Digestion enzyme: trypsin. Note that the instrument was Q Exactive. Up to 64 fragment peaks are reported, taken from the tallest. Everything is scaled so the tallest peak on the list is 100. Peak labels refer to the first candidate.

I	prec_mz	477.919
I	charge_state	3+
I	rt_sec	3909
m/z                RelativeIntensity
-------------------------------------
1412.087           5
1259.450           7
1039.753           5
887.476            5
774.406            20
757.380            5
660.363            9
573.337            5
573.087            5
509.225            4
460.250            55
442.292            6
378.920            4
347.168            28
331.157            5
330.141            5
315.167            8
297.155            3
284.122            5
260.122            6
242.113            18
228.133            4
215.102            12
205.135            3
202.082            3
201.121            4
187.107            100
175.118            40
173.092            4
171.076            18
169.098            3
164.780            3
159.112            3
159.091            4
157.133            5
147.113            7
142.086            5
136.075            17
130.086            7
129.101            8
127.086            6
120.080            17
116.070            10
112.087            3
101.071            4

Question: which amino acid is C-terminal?
Residue: arginine (R).

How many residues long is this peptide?
14 amino acid residues.

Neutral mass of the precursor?
Subtract 1.00728 from the m/z and multiply the result by 3: 1430.735 Da.

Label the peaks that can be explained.
* 175.118 = y1
* 347.168 = y3
* 460.250 = y4
* 573.337 = y5
* 660.363 = y6
* 774.406 = y7
* 215.102 = b2
* 330.141 = y3-NH3
* 757.380 = y7-NH3
* 284.122 = b3-H2O
* 187.107 = a2
* 173.092 = internal TA
* 201.121 = internal SL
* 202.082 = internal NS
* 228.133 = internal IN
* 242.113 = internal STA-H2O
* 260.122 = internal STA
* 297.155 = internal INS-H2O
* 315.167 = internal INS
* 112.087 = imm(R-NH3)

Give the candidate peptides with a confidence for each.
DVSTAAINSLIGDR - confident

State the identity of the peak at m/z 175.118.
You are looking at y1 at m/z 175.118, which corresponds to the last residue (R), charge 1+.